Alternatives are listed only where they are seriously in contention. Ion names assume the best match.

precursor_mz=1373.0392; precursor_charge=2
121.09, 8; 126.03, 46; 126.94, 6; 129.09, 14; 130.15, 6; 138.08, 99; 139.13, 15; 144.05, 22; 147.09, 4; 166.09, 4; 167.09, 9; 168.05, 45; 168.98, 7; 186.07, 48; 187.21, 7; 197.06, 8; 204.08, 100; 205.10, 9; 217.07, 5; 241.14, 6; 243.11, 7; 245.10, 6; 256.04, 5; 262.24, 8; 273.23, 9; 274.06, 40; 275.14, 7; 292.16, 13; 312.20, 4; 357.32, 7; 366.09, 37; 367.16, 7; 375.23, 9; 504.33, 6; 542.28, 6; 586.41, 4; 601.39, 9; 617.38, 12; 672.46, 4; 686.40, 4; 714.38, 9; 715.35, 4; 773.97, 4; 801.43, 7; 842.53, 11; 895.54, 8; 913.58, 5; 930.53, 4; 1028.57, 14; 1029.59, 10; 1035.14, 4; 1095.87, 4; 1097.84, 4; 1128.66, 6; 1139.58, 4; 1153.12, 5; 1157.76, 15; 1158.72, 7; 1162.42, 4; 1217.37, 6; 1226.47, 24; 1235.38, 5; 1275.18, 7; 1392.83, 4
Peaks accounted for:
* 129.09 = y1-H2O
* 147.09 = y1
* 245.10 = y2-NH3
* 262.24 = y2
* 375.23 = y3
* 504.33 = y4
* 601.39 = b5
* 617.38 = y5
* 686.40 = a6
* 714.38 = b6
* 801.43 = y7-H3PO4
* 842.53 = b7
* 895.54 = b8-H2O
* 913.58 = b8
* 930.53 = y8-H3PO4
* 1028.57 = b9 or y8
* 1157.76 = b10
* 1158.72 = b10 iso1
* 1226.47 = y10-H3PO4
Leading candidate: KVEEDLKADEPS(+79.97)S(+79.97)EES(+79.97)DLEIDK
Certainty: 98%
Mods: phosphorylation on S12, phosphorylation on S13 and phosphorylation on S16 | Molecular formula: C104H172N25O55P3 | Theoretical neutral mass: 2744.0643 Da | Precursor error: -0.2 ppm | Share of listed intensity explained: 21% | Cleavages seen: 10 of 21 | Precursor neutral mass: 2744.064 Da

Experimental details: The sample derives from Homo sapiens. Sample details: material: fresh frozen brain tissue; clinical group: normal brain. Which instrument? Orbitrap Fusion Lumos. Fragment tolerance: 0.5 m/z.